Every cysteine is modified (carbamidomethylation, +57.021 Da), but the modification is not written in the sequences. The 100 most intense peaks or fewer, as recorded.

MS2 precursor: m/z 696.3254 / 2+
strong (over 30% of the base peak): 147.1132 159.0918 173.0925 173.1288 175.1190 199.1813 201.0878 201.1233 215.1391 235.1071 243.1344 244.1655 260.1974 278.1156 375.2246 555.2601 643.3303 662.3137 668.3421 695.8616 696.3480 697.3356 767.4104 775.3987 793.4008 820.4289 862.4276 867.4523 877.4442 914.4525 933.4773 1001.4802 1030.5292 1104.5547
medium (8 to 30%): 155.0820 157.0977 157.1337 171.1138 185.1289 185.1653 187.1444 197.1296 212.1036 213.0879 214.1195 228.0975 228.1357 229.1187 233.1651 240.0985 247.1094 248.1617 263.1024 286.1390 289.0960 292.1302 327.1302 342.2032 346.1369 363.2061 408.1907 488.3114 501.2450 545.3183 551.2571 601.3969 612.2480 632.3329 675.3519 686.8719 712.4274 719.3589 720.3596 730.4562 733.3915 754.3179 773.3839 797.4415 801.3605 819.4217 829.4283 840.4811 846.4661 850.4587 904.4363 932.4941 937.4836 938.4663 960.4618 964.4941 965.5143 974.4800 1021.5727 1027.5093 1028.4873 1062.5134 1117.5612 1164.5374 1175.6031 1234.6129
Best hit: DFTNM(ox)VIFCTK
Confidence: very likely
PTMs: oxidation on M5; Organism: Sordaria macrospora; Precursor neutral mass: 1390.636 Da; Stretches of unproven order: D1-F2
Assigned peaks:
m/z 147.1132: y1
m/z 235.1071: a2
m/z 248.1617: y2
m/z 263.1024: b2
m/z 346.1369: b3-H2O
m/z 408.1907: y3
m/z 555.2601: y4
m/z 668.3421: y5
m/z 767.4104: y6
m/z 773.3839: b7-CH4SO
m/z 914.4525: y7
m/z 964.4941: y8-CH4SO
m/z 1028.4873: y8

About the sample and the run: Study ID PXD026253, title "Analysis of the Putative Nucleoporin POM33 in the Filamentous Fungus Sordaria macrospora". Organism: Sordaria macrospora. Experimental condition: material: mycelium; medium: biomalt maize medium (BMM), liquid; time: 3 days growth; extract: anti-TagRFP-T pulldown, in-gel tryptic digest. Digestion was done with trypsin. Spectrometer: Q Exactive HF. Peaks come from MaxQuant's processed lists, in which most multiply charged fragments are given as 1+.